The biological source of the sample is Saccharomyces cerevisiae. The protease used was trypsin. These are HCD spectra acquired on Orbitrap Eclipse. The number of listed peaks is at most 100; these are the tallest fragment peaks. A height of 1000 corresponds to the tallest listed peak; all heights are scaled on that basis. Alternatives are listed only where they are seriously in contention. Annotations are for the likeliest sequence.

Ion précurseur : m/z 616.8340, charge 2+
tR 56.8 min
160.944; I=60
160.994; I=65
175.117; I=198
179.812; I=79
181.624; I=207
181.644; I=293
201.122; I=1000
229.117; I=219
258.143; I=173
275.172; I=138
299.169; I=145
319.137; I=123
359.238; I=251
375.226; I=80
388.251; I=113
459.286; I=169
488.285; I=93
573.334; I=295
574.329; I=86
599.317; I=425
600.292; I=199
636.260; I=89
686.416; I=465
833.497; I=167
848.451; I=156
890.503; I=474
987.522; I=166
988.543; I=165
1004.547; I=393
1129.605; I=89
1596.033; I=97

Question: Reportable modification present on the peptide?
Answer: No.

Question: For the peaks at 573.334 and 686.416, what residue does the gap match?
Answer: Delta = 113.082; match: leucine or isoleucine (L/I) (residue mass 113.084).

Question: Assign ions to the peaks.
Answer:
ion	m/z
y2 +QK	275.172
y3 +I	388.251
y4 +A	459.286
y5 +N	573.334
y6 +L	686.416
y8 +GF	890.503
y9 +N	1004.547
b2 +DL	229.117
y2-17	258.143
y9-17	987.522
a2	201.122
internal LNA	299.169
internal NGF	319.137

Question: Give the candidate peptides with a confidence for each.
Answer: DLNGFLNAIQK
Posterior probability: 99%
Not ruled out: none